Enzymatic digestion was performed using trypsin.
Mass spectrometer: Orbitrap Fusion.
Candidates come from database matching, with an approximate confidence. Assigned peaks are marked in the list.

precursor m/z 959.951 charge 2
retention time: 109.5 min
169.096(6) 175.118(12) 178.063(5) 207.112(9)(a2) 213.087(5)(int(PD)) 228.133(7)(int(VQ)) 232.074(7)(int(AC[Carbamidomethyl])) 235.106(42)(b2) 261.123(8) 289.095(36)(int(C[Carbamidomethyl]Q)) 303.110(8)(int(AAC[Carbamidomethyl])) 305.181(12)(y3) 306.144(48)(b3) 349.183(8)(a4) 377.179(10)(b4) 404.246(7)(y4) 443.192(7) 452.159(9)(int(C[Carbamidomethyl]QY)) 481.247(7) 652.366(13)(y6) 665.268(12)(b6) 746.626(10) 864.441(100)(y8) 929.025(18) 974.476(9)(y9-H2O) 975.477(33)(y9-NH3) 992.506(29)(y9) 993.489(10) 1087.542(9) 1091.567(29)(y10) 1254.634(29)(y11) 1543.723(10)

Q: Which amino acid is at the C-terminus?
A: Lysine (K)

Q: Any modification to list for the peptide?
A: Yes - carbamidomethylation on C5.

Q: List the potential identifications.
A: YAAAC[Carbamidomethyl]QYVQPDFTVSAK (confidence 99%)

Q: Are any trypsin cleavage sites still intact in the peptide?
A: None were missed.